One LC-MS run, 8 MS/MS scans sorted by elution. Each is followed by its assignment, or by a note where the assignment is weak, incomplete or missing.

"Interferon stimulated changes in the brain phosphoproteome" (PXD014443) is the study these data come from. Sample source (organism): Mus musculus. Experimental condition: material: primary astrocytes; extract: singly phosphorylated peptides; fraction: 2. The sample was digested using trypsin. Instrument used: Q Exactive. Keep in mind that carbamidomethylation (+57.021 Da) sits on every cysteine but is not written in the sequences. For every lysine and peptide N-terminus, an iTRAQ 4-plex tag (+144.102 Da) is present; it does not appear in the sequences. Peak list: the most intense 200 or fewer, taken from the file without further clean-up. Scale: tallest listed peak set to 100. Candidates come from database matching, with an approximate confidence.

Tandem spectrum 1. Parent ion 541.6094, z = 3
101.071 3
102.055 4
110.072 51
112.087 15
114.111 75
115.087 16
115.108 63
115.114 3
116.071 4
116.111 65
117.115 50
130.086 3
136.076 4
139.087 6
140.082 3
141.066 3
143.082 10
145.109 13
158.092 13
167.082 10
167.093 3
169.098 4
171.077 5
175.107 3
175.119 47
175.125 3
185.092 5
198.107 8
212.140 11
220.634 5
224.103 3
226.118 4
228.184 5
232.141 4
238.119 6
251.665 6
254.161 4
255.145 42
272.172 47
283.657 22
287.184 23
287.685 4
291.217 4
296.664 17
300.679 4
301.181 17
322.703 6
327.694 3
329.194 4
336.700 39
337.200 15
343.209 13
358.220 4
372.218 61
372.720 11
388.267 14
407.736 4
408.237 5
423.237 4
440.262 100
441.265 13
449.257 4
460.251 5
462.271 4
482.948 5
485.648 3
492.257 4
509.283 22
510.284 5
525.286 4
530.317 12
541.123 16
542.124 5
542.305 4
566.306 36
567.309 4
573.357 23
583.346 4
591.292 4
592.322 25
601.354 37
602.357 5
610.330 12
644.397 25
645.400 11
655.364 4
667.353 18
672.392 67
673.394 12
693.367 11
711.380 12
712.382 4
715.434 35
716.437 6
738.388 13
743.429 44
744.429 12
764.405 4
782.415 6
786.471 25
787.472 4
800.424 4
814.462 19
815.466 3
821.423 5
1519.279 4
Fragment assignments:
  175.119 y1
  272.172 y2
  343.209 y3
  440.262 y4
  220.634 y4(2+)
  530.317 b4
  601.354 b5
  301.181 b5(2+)
  672.392 b6
  336.700 b6(2+)
  743.429 b7
  372.218 b7(2+)
  814.462 b8
  407.736 b8(2+)
  158.092 y1-17
  254.161 y2-18
  255.145 y2-17
  423.237 y4-17
  509.283 y5-98
  610.330 y6-98
  711.380 y7-98
  782.415 y8-98
  583.346 b5-18
  655.364 b6-17
  327.694 b6-18(2+)
  449.257 b9-18(2+)
  573.357 a5
  644.397 a6
  715.434 a7
  786.471 a8
  115.087 int AA-28
  143.082 int AA
  169.098 int PA
  112.087 Imm-R-17
  145.109 cleaved tag
  114.111 reporter
  115.108 reporter
  115.114 reporter
  116.111 reporter
  117.115 reporter
  337.200 b6(2+) isotope
  372.720 b7(2+) isotope
  441.265 y4 isotope
  510.284 y5-98 isotope
  602.357 b5 isotope
  645.400 a6 isotope
  673.394 b6 isotope
  712.382 y7-98 isotope
  716.437 a7 isotope
  744.429 b7 isotope
  787.472 a8 isotope
  815.466 b8 isotope
What it could be:
1. RAASAAAATTS[Phospho]PAPR (prob. 0.65)
2. RAASAAAATT[Phospho]SPAPR (prob. 0.20)
3. RAASAAAAT[Phospho]TSPAPR (prob. 0.15)
Same sequence; the site is what is uncertain.
Precursor neutral mass: 1621.806 Da

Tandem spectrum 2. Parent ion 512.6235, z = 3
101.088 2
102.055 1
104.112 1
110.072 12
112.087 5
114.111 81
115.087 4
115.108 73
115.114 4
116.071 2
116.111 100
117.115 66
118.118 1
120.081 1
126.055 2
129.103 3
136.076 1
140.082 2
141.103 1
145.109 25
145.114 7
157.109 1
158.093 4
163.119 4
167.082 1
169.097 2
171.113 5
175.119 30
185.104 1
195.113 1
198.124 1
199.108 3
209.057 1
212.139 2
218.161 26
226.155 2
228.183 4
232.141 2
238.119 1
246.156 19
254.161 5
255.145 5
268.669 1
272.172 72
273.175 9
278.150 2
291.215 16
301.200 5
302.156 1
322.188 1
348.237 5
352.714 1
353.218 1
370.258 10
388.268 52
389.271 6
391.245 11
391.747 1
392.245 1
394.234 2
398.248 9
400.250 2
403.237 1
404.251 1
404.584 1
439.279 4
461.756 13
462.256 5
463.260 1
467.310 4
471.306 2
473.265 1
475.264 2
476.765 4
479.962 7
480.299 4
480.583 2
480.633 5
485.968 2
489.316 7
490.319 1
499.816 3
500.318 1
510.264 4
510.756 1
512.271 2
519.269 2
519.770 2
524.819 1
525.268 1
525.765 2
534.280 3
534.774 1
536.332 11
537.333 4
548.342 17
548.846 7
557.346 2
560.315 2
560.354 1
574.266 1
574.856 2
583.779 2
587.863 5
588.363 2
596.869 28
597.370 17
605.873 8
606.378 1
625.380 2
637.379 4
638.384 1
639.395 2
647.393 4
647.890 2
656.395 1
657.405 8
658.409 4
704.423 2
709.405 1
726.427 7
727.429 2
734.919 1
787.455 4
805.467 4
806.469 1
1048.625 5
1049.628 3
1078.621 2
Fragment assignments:
  291.215 y1
  388.268 y2
  489.316 y3
  560.354 y4
  657.405 y5
  246.156 b1
  370.258 y2-18
  471.306 y3-18
  639.395 y5-18
  726.427 y6-98
  499.816 y7-98(2+)
  548.342 y8-98(2+)
  596.869 y9-98(2+)
  391.245 b5-98(2+)
  218.161 a1
  479.962 precursor-98(3+)
  141.103 int PA-28
  169.097 int PA
  171.113 int TP-28
  195.113 int PP
  199.108 int TP
  467.310 int PPK
  145.109 cleaved tag
  114.111 reporter
  115.108 reporter
  115.114 reporter
  116.111 reporter
  117.115 reporter
  118.118 reporter isotope
  389.271 y2 isotope
  391.747 b5-98(2+) isotope
  392.245 b5-98(2+) 2nd isotope
  480.299 precursor-98(3+) isotope
  480.633 precursor-98(3+) 2nd isotope
  490.319 y3 isotope
  500.318 y7-98(2+) isotope
  548.846 y8-98(2+) isotope
  597.370 y9-98(2+) isotope
  658.409 y5 isotope
  727.429 y6-98 isotope
What it could be:
1. TPPKS[Phospho]PATPK (prob. 0.99)
Mods: phosphorylation on S5; Formula: C58[13C]9H115N15[15N]3O20P; Calculated monoisotopic mass: 1534.8486 Da; Species: Mus musculus; Precursor neutral mass: 1534.849 Da

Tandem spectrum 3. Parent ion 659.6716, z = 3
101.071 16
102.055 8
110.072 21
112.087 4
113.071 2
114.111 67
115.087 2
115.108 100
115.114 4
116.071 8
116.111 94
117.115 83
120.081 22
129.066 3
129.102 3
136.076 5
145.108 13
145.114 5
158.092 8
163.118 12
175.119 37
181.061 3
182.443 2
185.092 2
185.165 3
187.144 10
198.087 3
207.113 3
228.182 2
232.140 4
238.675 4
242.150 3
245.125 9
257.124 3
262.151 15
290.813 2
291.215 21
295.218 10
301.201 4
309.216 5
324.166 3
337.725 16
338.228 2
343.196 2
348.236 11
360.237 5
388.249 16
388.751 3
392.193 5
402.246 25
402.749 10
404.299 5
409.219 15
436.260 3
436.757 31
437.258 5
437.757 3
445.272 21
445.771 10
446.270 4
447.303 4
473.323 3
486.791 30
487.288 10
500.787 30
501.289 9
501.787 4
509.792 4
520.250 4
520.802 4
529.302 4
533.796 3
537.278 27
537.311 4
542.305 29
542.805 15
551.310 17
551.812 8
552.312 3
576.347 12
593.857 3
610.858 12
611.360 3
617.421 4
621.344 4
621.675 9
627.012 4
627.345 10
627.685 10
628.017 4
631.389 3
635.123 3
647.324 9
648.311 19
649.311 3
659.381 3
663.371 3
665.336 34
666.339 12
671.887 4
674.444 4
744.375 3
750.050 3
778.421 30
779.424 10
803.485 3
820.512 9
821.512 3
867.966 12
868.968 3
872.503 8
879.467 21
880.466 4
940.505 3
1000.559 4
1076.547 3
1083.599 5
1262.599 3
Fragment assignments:
  175.119 y1
  262.151 y2
  409.219 y3
  537.278 y4
  665.336 y5
  778.421 y6
  879.467 y7
  232.140 b1
  617.421 b3
  309.216 b3(2+)
  674.444 b4
  337.725 b4(2+)
  803.485 b5
  402.246 b5(2+)
  158.092 y1-17
  245.125 y2-17
  392.193 y3-17
  520.250 y4-17
  647.324 y5-18
  648.311 y5-17
  324.166 y5-18(2+)
  1076.547 y9-98
  872.503 b6-98
  436.757 b6-98(2+)
  1000.559 b7-98
  500.787 b7-98(2+)
  551.310 b8-98(2+)
  671.887 b10-98(2+)
  627.012 precursor-98(3+)
  242.150 int LQ
  257.124 int QQ
  343.196 int QTL
  101.071 Imm-Q
  102.055 Imm-E
  112.087 Imm-R-17
  120.081 Imm-F
  145.108 cleaved tag
  114.111 reporter
  115.108 reporter
  115.114 reporter
  116.111 reporter
  117.115 reporter
  338.228 b4(2+) isotope
  402.749 b5(2+) isotope
  437.258 b6-98(2+) isotope
  437.757 b6-98(2+) 2nd isotope
  501.289 b7-98(2+) isotope
  501.787 b7-98(2+) 2nd isotope
  551.812 b8-98(2+) isotope
  552.312 b8-98(2+) 2nd isotope
  649.311 y5-17 isotope
  666.339 y5 isotope
  779.424 y6 isotope
  880.466 y7 isotope
What it could be:
1. SKLGES[Phospho]QTLQQFSR (prob. 0.99)
Mods: phosphorylation on S6; Formula: C76[13C]6H138N23[15N]2O29P; Calculated monoisotopic mass: 1975.9972 Da; Species: Mus musculus; Precursor neutral mass: 1975.993 Da

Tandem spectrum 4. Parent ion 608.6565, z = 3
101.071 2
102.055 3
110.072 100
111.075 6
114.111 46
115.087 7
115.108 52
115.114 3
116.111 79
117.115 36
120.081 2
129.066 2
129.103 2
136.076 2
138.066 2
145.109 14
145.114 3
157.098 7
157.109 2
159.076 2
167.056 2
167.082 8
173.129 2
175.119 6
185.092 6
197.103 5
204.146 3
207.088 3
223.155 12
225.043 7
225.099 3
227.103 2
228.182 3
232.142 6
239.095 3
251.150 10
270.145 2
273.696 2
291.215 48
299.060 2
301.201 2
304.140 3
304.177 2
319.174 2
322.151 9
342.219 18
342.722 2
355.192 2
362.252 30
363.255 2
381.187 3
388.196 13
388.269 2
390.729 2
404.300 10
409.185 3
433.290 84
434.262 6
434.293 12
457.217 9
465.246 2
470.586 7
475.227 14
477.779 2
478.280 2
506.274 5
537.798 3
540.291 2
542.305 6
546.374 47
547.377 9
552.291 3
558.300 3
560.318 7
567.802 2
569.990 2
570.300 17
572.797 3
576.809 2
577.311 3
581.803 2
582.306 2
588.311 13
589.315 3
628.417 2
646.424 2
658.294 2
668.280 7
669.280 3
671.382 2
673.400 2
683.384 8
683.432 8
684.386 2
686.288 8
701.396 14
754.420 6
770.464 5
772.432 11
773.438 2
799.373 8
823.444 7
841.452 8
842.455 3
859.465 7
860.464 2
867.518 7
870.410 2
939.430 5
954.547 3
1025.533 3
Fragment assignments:
  291.215 y1
  362.252 y2
  433.290 y3
  546.374 y4
  683.432 y5
  342.219 y5(2+)
  770.464 y6
  867.518 y7
  434.262 y7(2+)
  954.547 y8
  477.779 y8(2+)
  232.142 b1
  319.174 b2
  686.288 b5
  799.373 b6
  870.410 b7
  388.196 b3-98
  475.227 b4-98
  588.311 b5-98
  668.280 b5-18
  701.396 b6-98
  772.432 b7-98
  859.465 b8-98
  939.430 b8-18
  204.146 a1
  658.294 a5
  157.098 int SP-28
  159.076 int AS
  167.082 int SP-18
  185.092 int SP
  197.103 int SH-28
  207.088 int SH-18
  223.155 int HI-28
  225.099 int SH
  251.150 int HI
  304.140 int PSH-18
  322.151 int PSH
  409.185 int SPSH
  506.274 int PSHIA
  577.311 int PSHIAA
  110.072 Imm-H
  145.109 cleaved tag
  114.111 reporter
  115.108 reporter
  115.114 reporter
  116.111 reporter
  117.115 reporter
  111.075 Imm-H isotope
  342.722 y5(2+) isotope
  363.255 y2 isotope
  434.293 y3 isotope
  478.280 y8(2+) isotope
  547.377 y4 isotope
  589.315 b5-98 isotope
  669.280 b5-18 isotope
  773.438 b7-98 isotope
  860.464 b8-98 isotope
What it could be:
1. SSS[Phospho]SLLASPSHIAAK (prob. 0.85)
2. SSSS[Phospho]LLASPSHIAAK (prob. 0.10)
Same sequence; the site is what is uncertain.
Mods: phosphorylation on S3; Formula: C70[13C]6H131N20[15N]2O27P; Calculated monoisotopic mass: 1822.9434 Da; Species: Mus musculus; Precursor neutral mass: 1822.948 Da

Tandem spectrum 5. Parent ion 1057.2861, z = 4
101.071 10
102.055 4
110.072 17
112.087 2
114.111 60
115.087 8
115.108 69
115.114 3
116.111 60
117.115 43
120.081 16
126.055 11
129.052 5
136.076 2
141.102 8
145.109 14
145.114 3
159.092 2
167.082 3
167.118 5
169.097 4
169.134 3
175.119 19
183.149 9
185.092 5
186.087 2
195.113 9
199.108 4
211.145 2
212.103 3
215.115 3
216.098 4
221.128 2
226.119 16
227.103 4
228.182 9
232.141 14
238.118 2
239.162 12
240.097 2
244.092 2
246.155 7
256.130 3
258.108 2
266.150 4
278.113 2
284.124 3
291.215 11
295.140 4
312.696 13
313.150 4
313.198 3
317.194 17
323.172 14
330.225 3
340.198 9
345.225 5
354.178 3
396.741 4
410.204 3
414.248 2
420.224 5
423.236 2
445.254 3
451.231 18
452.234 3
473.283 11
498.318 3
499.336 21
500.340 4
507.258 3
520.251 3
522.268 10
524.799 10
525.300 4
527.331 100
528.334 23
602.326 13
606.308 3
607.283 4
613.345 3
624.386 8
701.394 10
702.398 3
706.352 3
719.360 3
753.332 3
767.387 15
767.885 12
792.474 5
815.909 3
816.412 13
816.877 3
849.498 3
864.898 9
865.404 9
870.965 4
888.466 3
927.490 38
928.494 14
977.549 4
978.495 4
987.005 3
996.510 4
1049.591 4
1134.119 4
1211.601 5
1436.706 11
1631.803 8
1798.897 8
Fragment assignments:
  175.119 y1
  232.141 y2
  345.225 y3
  473.283 y4
  602.326 y5
  701.394 y6
  927.490 y8
  864.898 y15(2+)
  246.155 b1
  317.194 b2
  414.248 b3
  527.331 b4
  624.386 b5
  792.474 b7
  849.498 b8
  977.549 b9
  215.115 y2-17
  996.510 y9-98
  1211.601 y11-98
  606.308 y11-98(2+)
  1436.706 y13-98
  767.387 y14-98(2+)
  815.909 y15-98(2+)
  1798.897 y17-98
  499.336 a4
  141.102 int AP-28
  167.118 int PP-28
  169.097 int AP
  183.149 int PL-28
  186.087 int GQ
  195.113 int PP
  199.108 int PE-28
  211.145 int PL
  216.098 int QS
  226.119 int PQ
  227.103 int PE
  240.097 int EQ-18
  258.108 int EQ
  266.150 int PPA
  295.140 int PQS-18
  313.150 int PQS
  323.172 int PPQ
  330.225 int GK
  354.178 int PAGQ
  410.204 int PPQS
  420.224 int PPPQ
  451.231 int PPAGQ
  498.318 int GKPA
  507.258 int PPPQS
  522.268 int PPAGQA
  101.071 Imm-Q
  102.055 Imm-E
  112.087 Imm-R-17
  120.081 Imm-F
  145.109 cleaved tag
  114.111 reporter
  115.108 reporter
  115.114 reporter
  116.111 reporter
  117.115 reporter
  452.234 int PPAGQ isotope
  500.340 a4 isotope
  528.334 b4 isotope
  702.398 y6 isotope
  767.885 y14-98(2+) isotope
  865.404 y15(2+) isotope
  928.494 y8 isotope
What it could be:
1. TAPLPPAGQATTFQM[Oxidation]TLNGKPAPPPQSQS[Phospho]PEVEQLGR (prob. 0.95)
Mods: oxidation on M15 and phosphorylation on S29; Formula: C176[13C]6H294N49[15N]2O60PS; Calculated monoisotopic mass: 4225.1122 Da; Species: Mus musculus; Precursor neutral mass: 4225.115 Da

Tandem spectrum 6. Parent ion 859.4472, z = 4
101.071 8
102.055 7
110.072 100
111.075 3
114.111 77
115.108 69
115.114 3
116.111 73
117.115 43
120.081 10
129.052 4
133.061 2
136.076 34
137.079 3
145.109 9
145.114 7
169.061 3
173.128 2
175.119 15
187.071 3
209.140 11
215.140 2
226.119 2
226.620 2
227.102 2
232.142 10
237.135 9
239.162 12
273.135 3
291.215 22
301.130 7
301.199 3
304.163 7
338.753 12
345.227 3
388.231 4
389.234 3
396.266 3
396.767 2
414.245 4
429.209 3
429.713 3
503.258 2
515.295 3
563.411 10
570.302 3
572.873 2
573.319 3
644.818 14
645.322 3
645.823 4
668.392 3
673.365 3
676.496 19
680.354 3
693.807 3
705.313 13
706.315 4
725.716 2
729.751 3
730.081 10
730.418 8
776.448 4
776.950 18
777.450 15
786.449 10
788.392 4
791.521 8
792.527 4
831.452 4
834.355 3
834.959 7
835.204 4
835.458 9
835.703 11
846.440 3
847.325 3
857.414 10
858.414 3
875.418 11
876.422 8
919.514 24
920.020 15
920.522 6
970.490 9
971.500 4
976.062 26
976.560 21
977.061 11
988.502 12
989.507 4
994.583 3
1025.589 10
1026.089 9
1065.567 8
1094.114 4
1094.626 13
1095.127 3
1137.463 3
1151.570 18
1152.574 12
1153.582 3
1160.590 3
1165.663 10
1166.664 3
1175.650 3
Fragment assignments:
  291.215 y1
  563.411 y2
  676.496 y3
  338.753 y3(2+)
  791.521 y4
  396.266 y4(2+)
  1094.626 y7
  1165.663 y8
  776.448 y10(2+)
  232.142 b1
  345.227 b2
  693.807 b11(2+)
  414.245 b3-98
  515.295 b4-98
  788.392 b7-98
  875.418 b8-98
  988.502 b9-98
  1151.570 b10-98
  644.818 b11-98(2+)
  834.959 precursor-98(4+)
  169.061 int GE-18
  187.071 int GE
  209.140 int HV-28
  237.135 int HV
  273.135 int YH-28
  301.130 int YH
  388.231 int DK
  102.055 Imm-E
  110.072 Imm-H
  136.076 Imm-Y
  145.109 cleaved tag
  114.111 reporter
  115.108 reporter
  115.114 reporter
  116.111 reporter
  117.115 reporter
  111.075 Imm-H isotope
  137.079 Imm-Y isotope
  396.767 y4(2+) isotope
  645.322 b11-98(2+) isotope
  645.823 b11-98(2+) 2nd isotope
  792.527 y4 isotope
  835.204 precursor-98(4+) isotope
  835.458 precursor-98(4+) 2nd isotope
  835.703 precursor-98(4+) 3rd isotope
  876.422 b8-98 isotope
  989.507 b9-98 isotope
  1152.574 b10-98 isotope
  1153.582 b10-98 2nd isotope
  1166.664 y8 isotope
What it could be:
1. SLS[Phospho]TSGESLYHVLGLDKNATSDDIKK (prob. 0.55)
2. SLSTS[Phospho]GESLYHVLGLDKNATSDDIKK (prob. 0.15)
3. SLST[Phospho]SGESLYHVLGLDKNATSDDIKK (prob. 0.10)
4. SLSTSGES[Phospho]LYHVLGLDKNATSDDIKK (prob. 0.05)
Same sequence; the site is what is uncertain.
Species: Mus musculus; Precursor neutral mass: 3433.760 Da

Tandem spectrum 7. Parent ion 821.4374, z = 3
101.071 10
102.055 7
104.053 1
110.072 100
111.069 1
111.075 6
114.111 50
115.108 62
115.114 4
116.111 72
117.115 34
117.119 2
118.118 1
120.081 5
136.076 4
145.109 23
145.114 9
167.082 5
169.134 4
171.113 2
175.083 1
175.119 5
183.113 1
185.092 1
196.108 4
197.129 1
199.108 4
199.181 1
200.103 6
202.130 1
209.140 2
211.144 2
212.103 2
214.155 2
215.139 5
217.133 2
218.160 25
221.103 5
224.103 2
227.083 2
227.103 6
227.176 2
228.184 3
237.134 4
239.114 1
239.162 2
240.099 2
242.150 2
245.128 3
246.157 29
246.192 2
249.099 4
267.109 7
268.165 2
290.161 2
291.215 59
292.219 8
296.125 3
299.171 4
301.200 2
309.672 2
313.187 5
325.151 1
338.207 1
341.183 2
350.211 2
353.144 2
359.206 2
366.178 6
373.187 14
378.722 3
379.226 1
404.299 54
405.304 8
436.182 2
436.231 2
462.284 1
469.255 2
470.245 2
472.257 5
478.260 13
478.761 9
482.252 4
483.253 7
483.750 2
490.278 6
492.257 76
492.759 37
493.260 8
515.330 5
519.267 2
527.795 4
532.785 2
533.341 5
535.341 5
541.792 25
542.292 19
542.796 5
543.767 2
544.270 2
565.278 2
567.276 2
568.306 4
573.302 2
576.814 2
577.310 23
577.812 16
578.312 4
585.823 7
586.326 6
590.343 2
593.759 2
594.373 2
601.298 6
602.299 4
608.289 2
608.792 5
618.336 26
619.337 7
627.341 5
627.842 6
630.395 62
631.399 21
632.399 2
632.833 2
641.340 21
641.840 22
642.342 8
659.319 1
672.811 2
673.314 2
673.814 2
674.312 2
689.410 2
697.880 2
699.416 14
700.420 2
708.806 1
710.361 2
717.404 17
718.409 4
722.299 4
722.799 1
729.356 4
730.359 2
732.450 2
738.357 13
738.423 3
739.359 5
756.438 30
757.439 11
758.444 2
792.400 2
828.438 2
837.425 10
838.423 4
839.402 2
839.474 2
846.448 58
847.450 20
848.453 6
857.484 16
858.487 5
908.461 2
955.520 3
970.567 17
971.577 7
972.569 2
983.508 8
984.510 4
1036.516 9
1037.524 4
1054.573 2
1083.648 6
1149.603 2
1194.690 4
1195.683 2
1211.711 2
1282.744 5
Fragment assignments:
  291.215 y1
  404.299 y2
  533.341 y3
  630.395 y4
  246.157 b1
  490.278 b3
  618.336 b4
  717.404 b5
  846.448 b6
  983.508 b7
  492.257 b7(2+)
  541.792 b8(2+)
  577.310 b9(2+)
  641.340 b10(2+)
  697.880 b11(2+)
  515.330 y3-18
  699.416 y5-98
  350.211 y5-98(2+)
  756.438 y6-98
  378.722 y6-98(2+)
  857.484 y7-98
  970.567 y8-98
  1083.648 y9-98
  1211.711 y10-98
  1282.744 y11-98
  828.438 b6-18
  483.253 b7-18(2+)
  532.785 b8-18(2+)
  568.306 b9-18(2+)
  218.160 a1
  462.284 a3
  590.343 a4
  689.410 a5
  171.113 int VA
  197.129 int LT-18
  199.108 int PE-28
  199.181 int LL-28
  200.103 int AQ
  209.140 int HV-28
  214.155 int QL-28
  215.139 int LT
  217.133 int PF-28
  227.103 int PE
  227.176 int LL
  237.134 int HV
  239.114 int EH-28
  242.150 int QL
  245.128 int PF
  249.099 int EH-18
  267.109 int EH
  299.171 int VAQ
  313.187 int AQL
  366.178 int VEH
  373.187 int PFQ
  436.231 int HVAQ
  472.257 int PFQV
  601.298 int PFQVE
  738.357 int PFQVEH
  101.071 Imm-Q
  102.055 Imm-E
  110.072 Imm-H
  120.081 Imm-F
  145.109 cleaved tag
  114.111 reporter
  115.108 reporter
  115.114 reporter
  116.111 reporter
  117.115 reporter
  117.119 reporter
  111.075 Imm-H isotope
  118.118 reporter isotope
  292.219 y1 isotope
  379.226 y6-98(2+) isotope
  405.304 y2 isotope
  492.759 b7(2+) isotope
  493.260 b7(2+) 2nd isotope
  542.292 b8(2+) isotope
  542.796 b8(2+) 2nd isotope
  577.812 b9(2+) isotope
  578.312 b9(2+) 2nd isotope
  602.299 int PFQVE isotope
  619.337 b4 isotope
  631.399 y4 isotope
  632.399 y4 2nd isotope
  641.840 b10(2+) isotope
  642.342 b10(2+) 2nd isotope
  700.420 y5-98 isotope
  718.409 b5 isotope
  739.359 int PFQVEH isotope
  757.439 y6-98 isotope
  758.444 y6-98 2nd isotope
  847.450 b6 isotope
  848.453 b6 2nd isotope
  858.487 y7-98 isotope
  971.577 y8-98 isotope
  984.510 b7 isotope
What it could be:
1. TPFQVEHVAQLLTGS[Phospho]PELK (prob. 0.99)
Mods: phosphorylation on S15; Formula: C103[13C]6H177N26[15N]2O34P; Calculated monoisotopic mass: 2461.2862 Da; Species: Mus musculus; Precursor neutral mass: 2461.290 Da

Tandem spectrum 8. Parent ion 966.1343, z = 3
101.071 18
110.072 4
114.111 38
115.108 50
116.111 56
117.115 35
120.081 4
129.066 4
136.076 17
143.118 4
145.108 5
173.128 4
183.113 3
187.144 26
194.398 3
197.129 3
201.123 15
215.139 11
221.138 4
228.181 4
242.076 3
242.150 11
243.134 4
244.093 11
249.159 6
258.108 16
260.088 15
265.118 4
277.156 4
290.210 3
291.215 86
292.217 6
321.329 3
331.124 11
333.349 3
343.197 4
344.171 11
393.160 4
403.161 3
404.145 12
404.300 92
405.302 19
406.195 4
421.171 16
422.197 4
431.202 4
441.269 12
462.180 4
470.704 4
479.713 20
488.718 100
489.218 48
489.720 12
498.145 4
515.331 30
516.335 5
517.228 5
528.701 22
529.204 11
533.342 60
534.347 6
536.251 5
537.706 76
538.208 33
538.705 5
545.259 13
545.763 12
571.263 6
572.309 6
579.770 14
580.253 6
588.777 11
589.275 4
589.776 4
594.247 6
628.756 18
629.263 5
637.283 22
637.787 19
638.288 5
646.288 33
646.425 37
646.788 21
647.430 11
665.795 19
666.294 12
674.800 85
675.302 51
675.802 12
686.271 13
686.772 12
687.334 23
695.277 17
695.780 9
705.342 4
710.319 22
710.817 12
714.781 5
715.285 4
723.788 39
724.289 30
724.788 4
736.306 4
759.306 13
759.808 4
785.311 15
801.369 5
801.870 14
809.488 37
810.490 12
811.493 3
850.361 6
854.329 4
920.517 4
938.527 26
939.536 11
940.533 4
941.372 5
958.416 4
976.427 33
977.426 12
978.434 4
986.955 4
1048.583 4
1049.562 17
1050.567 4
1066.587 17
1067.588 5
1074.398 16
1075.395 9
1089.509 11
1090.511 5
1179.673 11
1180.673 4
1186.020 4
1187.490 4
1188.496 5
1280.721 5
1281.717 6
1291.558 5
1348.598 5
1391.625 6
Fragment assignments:
  291.215 y1
  404.300 y2
  533.342 y3
  646.425 y4
  809.488 y5
  938.527 y6
  1066.587 y7
  1179.673 y8
  1280.721 y9
  785.311 b5
  393.160 b5(2+)
  1074.398 b8
  537.706 b8(2+)
  1187.490 b9
  594.247 b9(2+)
  695.277 b11(2+)
  723.788 b12(2+)
  759.306 b13(2+)
  515.331 y3-18
  920.517 y6-18
  1048.583 y7-18
  1049.562 y7-17
  441.269 b3-98
  221.138 b3-98(2+)
  572.309 b4-98
  687.334 b5-98
  344.171 b5-98(2+)
  854.329 b6-18
  941.372 b7-18
  431.202 b7-98(2+)
  976.427 b8-98
  488.718 b8-98(2+)
  528.701 b8-18(2+)
  1089.509 b9-98
  545.259 b9-98(2+)
  588.777 b10-98(2+)
  628.756 b10-18(2+)
  1291.558 b11-98
  646.288 b11-98(2+)
  686.271 b11-18(2+)
  1348.598 b12-98
  674.800 b12-98(2+)
  714.781 b12-18(2+)
  710.319 b13-98(2+)
  850.361 b15-18(2+)
  129.066 int GA
  173.128 int LS-28
  183.113 int LS-18
  187.144 int TL-28
  197.129 int TL-18
  201.123 int LS
  215.139 int TL
  242.076 int SDG-18
  242.150 int LQ
  243.134 int LE
  244.093 int DGA
  249.159 int YL-28
  258.108 int QE
  260.088 int SDG
  277.156 int YL
  331.124 int SDGA
  343.197 int TLQ
  403.161 int QEY-18
  406.195 int EYL
  421.171 int QEY
  101.071 Imm-Q
  136.076 Imm-Y
  145.108 cleaved tag
  114.111 reporter
  115.108 reporter
  116.111 reporter
  117.115 reporter
  292.217 y1 isotope
  405.302 y2 isotope
  489.218 b8-98(2+) isotope
  489.720 b8-98(2+) 2nd isotope
  516.335 y3-18 isotope
  529.204 b8-18(2+) isotope
  534.347 y3 isotope
  538.208 b8(2+) isotope
  538.705 b8(2+) 2nd isotope
  545.763 b9-98(2+) isotope
  589.275 b10-98(2+) isotope
  589.776 b10-98(2+) 2nd isotope
  646.788 b11-98(2+) isotope
  647.430 y4 isotope
  675.302 b12-98(2+) isotope
  675.802 b12-98(2+) 2nd isotope
  686.772 b11-18(2+) isotope
  695.780 b11(2+) isotope
  710.817 b13-98(2+) isotope
  715.285 b12-18(2+) isotope
  724.289 b12(2+) isotope
  724.788 b12(2+) 2nd isotope
  759.808 b13(2+) isotope
  810.490 y5 isotope
  811.493 y5 2nd isotope
  939.536 y6 isotope
  940.533 y6 2nd isotope
  977.426 b8-98 isotope
  978.434 b8-98 2nd isotope
  1050.567 y7-17 isotope
  1067.588 y7 isotope
  1075.395 b8 isotope
  1090.511 b9-98 isotope
  1180.673 y8 isotope
  1188.496 b9 isotope
  1281.717 y9 isotope
What it could be:
1. ARS[Phospho]MDSSDLSDGAVTLQEYLELK (prob. 0.99)
Mods: phosphorylation on S3; Formula: C114[13C]6H199N30[15N]2O46PS; Calculated monoisotopic mass: 2895.3817 Da; Species: Mus musculus; Precursor neutral mass: 2895.381 Da